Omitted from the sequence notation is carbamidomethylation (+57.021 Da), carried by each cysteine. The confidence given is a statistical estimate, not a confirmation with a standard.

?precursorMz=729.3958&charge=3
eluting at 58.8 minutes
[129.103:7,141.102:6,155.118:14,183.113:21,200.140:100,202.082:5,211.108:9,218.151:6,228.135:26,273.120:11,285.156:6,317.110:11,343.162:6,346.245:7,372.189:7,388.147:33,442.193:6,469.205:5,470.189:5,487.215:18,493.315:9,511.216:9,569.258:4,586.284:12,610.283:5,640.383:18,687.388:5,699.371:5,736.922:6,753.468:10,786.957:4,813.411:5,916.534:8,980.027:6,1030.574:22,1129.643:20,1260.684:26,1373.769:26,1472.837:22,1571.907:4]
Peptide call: NLDSNAVVIMVNYIFFKAK
Assignment confidence: 99%
Explained intensity: 79%; Cleavages seen: 14 of 18; Taxon: Homo sapiens
Ions assigned:
[129.103:7 <y1-H2O>,141.102:6 <n/a>,155.118:14 <n/a>,183.113:21 <n/a>,200.140:100 <a2>,202.082:5 <internal SN>,211.108:9 <b2-NH3>,218.151:6 <y2>,228.135:26 <b2>,273.120:11 <internal SNA>,285.156:6 <internal NAV>,317.110:11 <internal DSN>,343.162:6 <b3>,346.245:7 <y3>,372.189:7 <internal SNAV>,388.147:33 <internal DSNA>,442.193:6 <n/a>,469.205:5 <n/a>,470.189:5 <n/a>,487.215:18 <n/a>,493.315:9 <y4>,511.216:9 <n/a>,569.258:4 <n/a>,586.284:12 <n/a>,610.283:5 <n/a>,640.383:18 <y5>,687.388:5 <y11^2>,699.371:5 <n/a>,736.922:6 <y12^2>,753.468:10 <y6>,786.957:4 <n/a>,813.411:5 <b8>,916.534:8 <y7>,980.027:6 <y17^2>,1030.574:22 <y8>,1129.643:20 <y9>,1260.684:26 <y10>,1373.769:26 <y11>,1472.837:22 <y12>,1571.907:4 <y13>]

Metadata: Organism: Homo sapiens. The protein sample was treated with trypsin for digestion. The data were collected using HCD fragmentation.